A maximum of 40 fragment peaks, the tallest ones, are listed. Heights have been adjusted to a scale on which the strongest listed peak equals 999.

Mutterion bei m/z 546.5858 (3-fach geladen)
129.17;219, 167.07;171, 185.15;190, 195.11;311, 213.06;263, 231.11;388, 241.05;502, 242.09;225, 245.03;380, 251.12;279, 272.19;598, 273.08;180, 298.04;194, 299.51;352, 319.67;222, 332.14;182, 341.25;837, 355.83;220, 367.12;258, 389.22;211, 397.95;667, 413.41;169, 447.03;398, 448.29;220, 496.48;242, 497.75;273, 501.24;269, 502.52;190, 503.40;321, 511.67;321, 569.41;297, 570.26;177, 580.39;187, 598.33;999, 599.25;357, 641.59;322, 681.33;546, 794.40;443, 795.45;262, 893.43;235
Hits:
- EEGSDEVLT[Phospho]PTKPR (0.99)
Monoisotopic mass: 1636.7345 Da
Error: +0.6 ppm
Species: Mus musculus
Stretches of unproven order: E1-E6, L8-T9, T11-K12, P13-R14
What each peak is:
129.17;219 = unknown, 167.07;171 = unknown, 185.15;190 = unknown, 195.11;311 = unknown, 213.06;263 = unknown, 231.11;388 = a2, 241.05;502 = b2-H2O, 242.09;225 = unknown, 245.03;380 = unknown, 251.12;279 = y4 2+, 272.19;598 = y2, 273.08;180 = unknown, 298.04;194 = b3-H2O, 299.51;352 = unknown, 319.67;222 = unknown, 332.14;182 = unknown, 341.25;837 = unknown, 355.83;220 = unknown, 367.12;258 = unknown, 389.22;211 = unknown, 397.95;667 = y7-H3PO4 2+, 413.41;169 = unknown, 447.03;398 = y7 2+, 448.29;220 = unknown, 496.48;242 = y8 2+, 497.75;273 = unknown, 501.24;269 = y4, 502.52;190 = unknown, 503.40;321 = unknown, 511.67;321 = b9-H2O 2+ or y9-H3PO4 2+, 569.41;297 = b10 2+ or y10-H3PO4 2+, 570.26;177 = unknown, 580.39;187 = y5-H2O, 598.33;999 = y5, 599.25;357 = y5 M+1, 641.59;322 = y12-H3PO4 2+, 681.33;546 = y6-H3PO4, 794.40;443 = unknown, 795.45;262 = unknown, 893.43;235 = y8-H3PO4

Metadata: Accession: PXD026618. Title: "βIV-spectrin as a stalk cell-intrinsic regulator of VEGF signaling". The sample material stems from Mus musculus. Conditions of this sample: material: endothelial cells; extract: phosphopeptide enrichment, Fe-NTA. For these measurements the instrument was Orbitrap Fusion Lumos. Expect fragment mass errors of up to 0.5 m/z.